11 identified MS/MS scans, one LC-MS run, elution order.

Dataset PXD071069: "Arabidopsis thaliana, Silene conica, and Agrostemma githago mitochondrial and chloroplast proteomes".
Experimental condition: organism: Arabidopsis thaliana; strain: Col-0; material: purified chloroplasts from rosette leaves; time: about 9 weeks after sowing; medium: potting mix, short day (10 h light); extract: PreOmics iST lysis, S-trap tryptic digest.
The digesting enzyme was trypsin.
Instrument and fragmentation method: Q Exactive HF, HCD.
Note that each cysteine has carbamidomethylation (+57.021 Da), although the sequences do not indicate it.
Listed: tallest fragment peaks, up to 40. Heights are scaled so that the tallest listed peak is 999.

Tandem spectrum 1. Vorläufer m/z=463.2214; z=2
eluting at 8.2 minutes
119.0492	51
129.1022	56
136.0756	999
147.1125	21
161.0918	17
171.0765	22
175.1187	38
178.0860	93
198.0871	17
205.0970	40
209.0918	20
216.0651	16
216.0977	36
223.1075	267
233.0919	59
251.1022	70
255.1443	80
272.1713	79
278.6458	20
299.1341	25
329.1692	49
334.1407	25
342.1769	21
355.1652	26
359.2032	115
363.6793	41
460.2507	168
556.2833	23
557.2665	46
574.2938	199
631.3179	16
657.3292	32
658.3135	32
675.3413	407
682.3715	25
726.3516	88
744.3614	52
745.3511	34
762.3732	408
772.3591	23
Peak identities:
175.1187 → y1
272.1713 → y2
359.2032 → y3
460.2507 → y4
574.2938 → y5
675.3413 → y6
762.3732 → y7
251.1022 → b2
255.1443 → y2-NH3
342.1769 → y3-NH3
556.2833 → y5-H2O
557.2665 → y5-NH3
278.6458 → y5-H2O²⁺
657.3292 → y6-H2O
658.3135 → y6-NH3
329.1692 → y6-H2O²⁺
744.3614 → y7-H2O
745.3511 → y7-NH3
233.0919 → b2-H2O
334.1407 → b3-H2O
223.1075 → a2
198.0871 → internal TN-H2O
216.0977 → internal TN
136.0756 → Imm-Y
Call: YSTNTSPR
Certainty: 0.99
Matched intensity: 85%
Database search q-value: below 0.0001
Precursor neutral mass: 924.428 Da
Order taken from the database: none

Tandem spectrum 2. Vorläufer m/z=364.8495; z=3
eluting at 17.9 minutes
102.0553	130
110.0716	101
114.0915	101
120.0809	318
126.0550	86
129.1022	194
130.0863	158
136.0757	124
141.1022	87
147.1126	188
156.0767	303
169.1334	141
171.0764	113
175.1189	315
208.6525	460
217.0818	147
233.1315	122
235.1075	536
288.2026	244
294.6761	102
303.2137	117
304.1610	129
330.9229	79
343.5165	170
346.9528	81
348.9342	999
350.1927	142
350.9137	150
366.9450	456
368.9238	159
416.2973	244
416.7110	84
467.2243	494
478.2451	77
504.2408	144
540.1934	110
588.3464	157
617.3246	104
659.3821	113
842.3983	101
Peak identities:
147.1126 → y1
303.2137 → y2
416.2973 → y3
208.6525 → y3²⁺
588.3464 → y5
294.6761 → y5²⁺
416.7110 → y7²⁺
129.1022 → y1-H2O
130.0863 → y1-NH3
350.1927 → y6-H2O²⁺
233.1315 → a2
343.5165 → prec-CH4SO³⁺
102.0553 → Imm-E
Call: M[Oxidation]IDEGDLRK
Certainty: 0.99
Matched intensity: 28%
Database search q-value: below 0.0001
Protein match: Geranylgeranyl diphosphate reductase, chloroplastic (CHLP, Q9CA67)
Protein positions: 370-378
Precursor neutral mass: 1091.527 Da
Order taken from the database: M1-I2, D3-E4, G5-D6

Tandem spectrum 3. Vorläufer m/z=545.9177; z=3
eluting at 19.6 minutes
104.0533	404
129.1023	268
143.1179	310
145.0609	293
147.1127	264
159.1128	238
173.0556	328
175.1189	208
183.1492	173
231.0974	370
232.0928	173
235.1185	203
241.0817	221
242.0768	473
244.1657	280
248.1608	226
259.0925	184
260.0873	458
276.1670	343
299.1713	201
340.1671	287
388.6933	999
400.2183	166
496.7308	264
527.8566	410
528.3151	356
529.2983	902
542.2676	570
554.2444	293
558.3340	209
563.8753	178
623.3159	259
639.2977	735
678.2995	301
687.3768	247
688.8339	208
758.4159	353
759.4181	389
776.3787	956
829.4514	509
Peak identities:
175.1189 → y1
276.1670 → y2
542.2676 → y4
340.1671 → y5²⁺
776.3787 → y6
388.6933 → y6²⁺
496.7308 → y8²⁺
554.2444 → y9²⁺
639.2977 → y11²⁺
688.8339 → y12²⁺
173.0556 → b2
260.0873 → b3
242.0768 → b3-H2O
145.0609 → a2
232.0928 → a3
231.0974 → internal ET
235.1185 → internal PH
Call: DGSVGLDTDPHHETR
Certainty: 0.99
Matched intensity: 50%
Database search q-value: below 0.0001
Precursor neutral mass: 1634.731 Da
Order taken from the database: D1-G2, G5-L6, T8-D9, H12-E13

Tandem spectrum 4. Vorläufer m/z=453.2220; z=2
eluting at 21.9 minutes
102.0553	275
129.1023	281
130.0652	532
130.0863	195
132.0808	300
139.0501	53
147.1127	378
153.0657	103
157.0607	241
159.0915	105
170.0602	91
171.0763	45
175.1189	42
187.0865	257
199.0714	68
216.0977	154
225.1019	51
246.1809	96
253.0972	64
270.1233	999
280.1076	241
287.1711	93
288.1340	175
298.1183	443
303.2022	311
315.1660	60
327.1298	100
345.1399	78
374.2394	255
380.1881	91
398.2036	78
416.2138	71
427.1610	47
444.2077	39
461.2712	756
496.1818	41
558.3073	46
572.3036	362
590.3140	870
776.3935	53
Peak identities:
147.1127 → y1
246.1809 → y2
303.2022 → y3
374.2394 → y4
461.2712 → y5
590.3140 → y6
776.3935 → y7
129.1023 → y1-H2O
130.0863 → y1-NH3
572.3036 → y6-H2O
380.1881 → y7-NH3²⁺
298.1183 → b2-H2O
427.1610 → b3-H2O
102.0553 → a1
288.1340 → a2
216.0977 → internal SAG
315.1660 → internal SAGV
345.1399 → internal ESAG
159.0915 → Imm-W
Call: EWESAGVK
Certainty: 0.99
Matched intensity: 58%
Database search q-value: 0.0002
Protein match: F9L1.8 protein (FNRL, Q9XI55)
Protein positions: 221-228
Precursor neutral mass: 904.429 Da
Order taken from the database: none

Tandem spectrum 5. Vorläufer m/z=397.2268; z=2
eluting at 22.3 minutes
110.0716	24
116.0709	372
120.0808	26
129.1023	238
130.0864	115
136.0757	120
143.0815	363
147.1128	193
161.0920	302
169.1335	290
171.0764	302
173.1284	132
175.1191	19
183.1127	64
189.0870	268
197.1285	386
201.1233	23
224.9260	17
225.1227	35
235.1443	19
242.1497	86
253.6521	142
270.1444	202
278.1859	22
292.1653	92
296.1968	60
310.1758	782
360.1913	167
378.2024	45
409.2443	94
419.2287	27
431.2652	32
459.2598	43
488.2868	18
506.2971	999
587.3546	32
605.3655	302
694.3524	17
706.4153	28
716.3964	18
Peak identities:
147.1128 → y1
310.1758 → y2
409.2443 → y3
506.2971 → y4
253.6521 → y4²⁺
605.3655 → y5
706.4153 → y6
189.0870 → b2
129.1023 → y1-H2O
130.0864 → y1-NH3
292.1653 → y2-H2O
488.2868 → y4-H2O
171.0764 → b2-H2O
270.1444 → b3-H2O
161.0920 → a2
169.1335 → internal VP-CO
173.1284 → internal TV-CO
183.1127 → internal TV-H2O
197.1285 → internal VP
201.1233 → internal TV
296.1968 → internal VPV
360.1913 → internal PVY
459.2598 → internal VPVY
136.0757 → Imm-Y
Call: STVPVYK
Certainty: 0.99
Matched intensity: 82%
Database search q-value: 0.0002
Precursor neutral mass: 792.439 Da
Order taken from the database: none

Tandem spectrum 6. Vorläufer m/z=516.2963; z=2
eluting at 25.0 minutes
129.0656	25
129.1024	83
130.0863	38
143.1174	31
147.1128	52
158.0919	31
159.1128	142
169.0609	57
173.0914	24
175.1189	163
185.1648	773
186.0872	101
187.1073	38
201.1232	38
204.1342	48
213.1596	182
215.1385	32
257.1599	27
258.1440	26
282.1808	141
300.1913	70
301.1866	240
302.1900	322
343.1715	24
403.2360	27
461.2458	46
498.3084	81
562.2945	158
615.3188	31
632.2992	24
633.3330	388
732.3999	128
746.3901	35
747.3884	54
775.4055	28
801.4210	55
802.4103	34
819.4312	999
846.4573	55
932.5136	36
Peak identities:
175.1189 → y1
461.2458 → y4
562.2945 → y5
633.3330 → y6
732.3999 → y7
819.4312 → y8
932.5136 → y9
213.1596 → b2
300.1913 → b3
158.0919 → y1-NH3
343.1715 → y3-NH3
615.3188 → y6-H2O
801.4210 → y8-H2O
802.4103 → y8-NH3
282.1808 → b3-H2O
185.1648 → a2
159.1128 → internal SV-CO
173.0914 → internal AT
186.0872 → internal NA
187.1073 → internal SV
201.1232 → internal IS
258.1440 → internal SVA
Call: VISVATTNAR
Certainty: 0.99
Matched intensity: 74%
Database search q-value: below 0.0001
Precursor neutral mass: 1030.578 Da
Order taken from the database: T7-A9

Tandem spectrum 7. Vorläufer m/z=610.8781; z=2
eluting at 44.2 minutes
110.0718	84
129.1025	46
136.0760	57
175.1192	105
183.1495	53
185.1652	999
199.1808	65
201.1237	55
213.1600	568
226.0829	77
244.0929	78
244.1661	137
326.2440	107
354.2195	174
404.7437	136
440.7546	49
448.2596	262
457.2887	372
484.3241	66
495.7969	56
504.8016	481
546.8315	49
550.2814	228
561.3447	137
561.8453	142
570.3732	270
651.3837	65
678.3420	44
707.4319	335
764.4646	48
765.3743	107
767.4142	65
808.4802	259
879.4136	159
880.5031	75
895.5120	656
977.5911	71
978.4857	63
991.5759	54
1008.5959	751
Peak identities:
244.1661 → y2
457.2887 → y4
570.3732 → y5
707.4319 → y6
354.2195 → y6²⁺
808.4802 → y7
404.7437 → y7²⁺
895.5120 → y8
448.2596 → y8²⁺
1008.5959 → y9
504.8016 → y9²⁺
561.3447 → y10²⁺
213.1600 → b2
326.2440 → b3
651.3837 → b6
764.4646 → b7
977.5911 → b9
129.1025 → y1-H2O
991.5759 → y9-NH3
495.7969 → y9-H2O²⁺
185.1652 → a2
201.1237 → internal LS
110.0718 → Imm-H
561.8453 → y10²⁺ isotope
Call: VILSTHLGRPK
Certainty: 0.99
Matched intensity: 82%
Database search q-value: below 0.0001
Precursor neutral mass: 1219.742 Da
Order taken from the database: G8-R9, P10-K11

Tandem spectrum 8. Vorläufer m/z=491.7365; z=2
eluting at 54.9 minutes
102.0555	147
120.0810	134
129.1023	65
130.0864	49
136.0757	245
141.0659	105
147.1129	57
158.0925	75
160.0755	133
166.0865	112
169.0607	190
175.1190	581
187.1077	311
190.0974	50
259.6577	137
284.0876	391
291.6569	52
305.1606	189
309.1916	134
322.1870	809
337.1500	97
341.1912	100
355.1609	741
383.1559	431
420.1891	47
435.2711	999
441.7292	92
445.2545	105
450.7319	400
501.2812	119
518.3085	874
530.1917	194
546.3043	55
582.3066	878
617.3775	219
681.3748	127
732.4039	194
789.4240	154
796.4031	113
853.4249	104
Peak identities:
175.1190 → y1
322.1870 → y2
435.2711 → y3
582.3066 → y4
291.6569 → y4²⁺
681.3748 → y5
341.1912 → y5²⁺
796.4031 → y6
853.4249 → y7
158.0925 → y1-NH3
305.1606 → y2-NH3
518.3085 → y4-CH4SO
259.6577 → y4-CH4SO²⁺
617.3775 → y5-CH4SO
309.1916 → y5-CH4SO²⁺
732.4039 → y6-CH4SO
789.4240 → y7-CH4SO
169.0607 → b2-H2O
284.0876 → b3-H2O
383.1559 → b4-H2O
530.1917 → b5-H2O
102.0555 → a1
120.0810 → Imm-F
Call: EGDVM[Oxidation]LFR
Certainty: 0.99
Matched intensity: 72%
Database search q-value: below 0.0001
Precursor neutral mass: 981.458 Da
Order taken from the database: none

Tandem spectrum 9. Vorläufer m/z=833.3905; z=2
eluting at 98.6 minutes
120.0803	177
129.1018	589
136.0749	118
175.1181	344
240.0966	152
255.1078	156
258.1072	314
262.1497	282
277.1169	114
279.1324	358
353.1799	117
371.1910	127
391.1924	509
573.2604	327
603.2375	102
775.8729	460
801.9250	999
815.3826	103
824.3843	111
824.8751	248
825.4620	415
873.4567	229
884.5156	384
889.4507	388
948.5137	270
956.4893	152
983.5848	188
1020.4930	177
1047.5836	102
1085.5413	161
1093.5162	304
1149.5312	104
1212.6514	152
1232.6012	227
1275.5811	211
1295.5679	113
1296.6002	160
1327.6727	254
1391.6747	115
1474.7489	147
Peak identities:
175.1181 → y1
262.1497 → y2
391.1924 → y3
1093.5162 → y9
1295.5679 → y11
775.8729 → y13²⁺
573.2604 → b5
815.3826 → b7
1275.5811 → b11
255.1078 → b2-NH3
824.3843 → prec-H2O²⁺
824.8751 → prec-NH3²⁺
Call: DRVSDLETMLDESR
Certainty: 0.99
Matched intensity: 32%
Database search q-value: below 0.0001
Precursor neutral mass: 1664.766 Da
Order taken from the database: R2-V3, S4-D5, L6-E7, T8-D11
Looks chimeric with: EQIFEMPTGGAAIM[Oxidation]R [z=2] - b2 258.1072, b3 371.1910, y9 889.4507, y10 1020.4930, y11 1149.5312, y12 1296.6002

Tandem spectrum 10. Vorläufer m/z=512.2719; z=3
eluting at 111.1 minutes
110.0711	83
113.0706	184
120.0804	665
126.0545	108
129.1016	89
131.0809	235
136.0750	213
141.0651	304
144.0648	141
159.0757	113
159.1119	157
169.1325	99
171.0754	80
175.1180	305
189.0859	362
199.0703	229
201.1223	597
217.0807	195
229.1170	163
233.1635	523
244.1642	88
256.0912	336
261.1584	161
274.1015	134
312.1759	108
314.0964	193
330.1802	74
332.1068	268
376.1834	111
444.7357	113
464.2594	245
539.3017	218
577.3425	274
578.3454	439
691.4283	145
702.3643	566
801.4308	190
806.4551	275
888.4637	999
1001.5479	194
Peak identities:
175.1180 → y1
312.1759 → y2
539.3017 → y4
702.3643 → y5
801.4308 → y6
888.4637 → y7
444.7357 → y7²⁺
1001.5479 → y8
159.0757 → b2
274.1015 → b3
141.0651 → b2-H2O
256.0912 → b3-H2O
131.0809 → a2
189.0859 → internal TD-CO
199.0703 → internal TD-H2O
201.1223 → internal IS
217.0807 → internal TD
229.1170 → internal DI
233.1635 → internal IF-CO
261.1584 → internal IF
376.1834 → internal DIF
110.0711 → Imm-H
120.0804 → Imm-F
136.0750 → Imm-Y
Call: GTDIFISVYNLHR
Certainty: 0.99
Matched intensity: 71%
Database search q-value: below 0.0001
Precursor neutral mass: 1533.794 Da
Order taken from the database: G1-T2, I4-F5, N10-L11

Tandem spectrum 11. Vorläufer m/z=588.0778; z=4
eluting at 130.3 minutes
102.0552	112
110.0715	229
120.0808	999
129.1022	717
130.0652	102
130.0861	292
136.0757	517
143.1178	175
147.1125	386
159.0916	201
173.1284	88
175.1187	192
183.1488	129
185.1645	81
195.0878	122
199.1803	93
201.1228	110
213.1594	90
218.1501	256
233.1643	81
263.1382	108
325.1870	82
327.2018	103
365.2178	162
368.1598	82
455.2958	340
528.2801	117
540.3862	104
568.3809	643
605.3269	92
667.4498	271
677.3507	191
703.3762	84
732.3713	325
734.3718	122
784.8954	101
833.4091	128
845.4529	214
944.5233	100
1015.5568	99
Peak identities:
147.1125 → y1
218.1501 → y2
365.2178 → y3
528.2801 → y4
732.3713 → y6
845.4529 → y7
944.5233 → y8
1015.5568 → y9
605.3269 → y11²⁺
677.3507 → y13²⁺
734.3718 → y14²⁺
784.8954 → y15²⁺
455.2958 → b4
568.3809 → b5
667.4498 → b6
703.3762 → b14²⁺
129.1022 → y1-H2O
130.0861 → y1-NH3
201.1228 → y2-NH3
833.4091 → y16-NH3²⁺
325.1870 → b3-NH3
540.3862 → a5
185.1645 → internal VL-CO
195.0878 → internal GH
213.1594 → internal VL
327.2018 → internal NVL
368.1598 → internal GFY
110.0715 → Imm-H
120.0808 → Imm-F
136.0757 → Imm-Y
Call: KNVLIVNTNSGGHAVIGFYFAK
Certainty: 0.90
Matched intensity: 85%
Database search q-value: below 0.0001
Precursor neutral mass: 2348.282 Da
Order taken from the database: K1-L4, S10-G11, G12-H13, G17-F18